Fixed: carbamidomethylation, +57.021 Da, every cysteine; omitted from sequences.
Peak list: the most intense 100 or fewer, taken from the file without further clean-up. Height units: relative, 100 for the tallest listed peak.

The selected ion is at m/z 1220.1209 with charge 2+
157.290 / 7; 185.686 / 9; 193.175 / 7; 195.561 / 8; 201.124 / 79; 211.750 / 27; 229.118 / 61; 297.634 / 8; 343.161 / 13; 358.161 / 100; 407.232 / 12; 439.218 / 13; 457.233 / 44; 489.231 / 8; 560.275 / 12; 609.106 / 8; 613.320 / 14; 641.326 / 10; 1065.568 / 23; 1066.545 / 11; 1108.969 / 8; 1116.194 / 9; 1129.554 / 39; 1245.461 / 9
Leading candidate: DIEVVGINDLLEPDYLAYM(+15.99)LK [high]
Mods: oxidation on M19; Theoretical neutral mass: 2438.2291 Da; Precursor error: -0.8 ppm; Intensity explained: 79%; Bonds covered: 7 of 20; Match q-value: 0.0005; Source protein: Glyceraldehyde-3-phosphate dehydrogenase (gapA, Q0K700); Location: 27-47; Neutral mass: 2438.227 Da; Order not shown by the fragments: D1-I2, V5-G6, I7-E12, P13-L16, A17-Y18, M19-K21
Peaks accounted for: 358.161 = b(3); 201.124 = a(2); 229.118 = b(2); 457.233 = b(4); 1129.554 = y(9); 1065.568 = y(9)-CH4SO; 613.320 = b(6); 343.161 = internal IND; 439.218 = b(4)-H2O; 407.232 = y(3); 560.275 = internal PDYLA; 641.326 = y(5); 489.231 = internal PDYL

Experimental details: The analysed material came from Cupriavidus necator H16. Sample details: strain: Re2058/pCB113 (derived from H16); material: promoter pull-down eluate from crude protein extract; medium: mineral salts medium with canola oil and urea; treatment: promoter DNA pull-down. The peptides result from digestion with trypsin. MS/MS acquired on Q Exactive HF. Charge deconvolution was applied to those fragments whose charge was readable.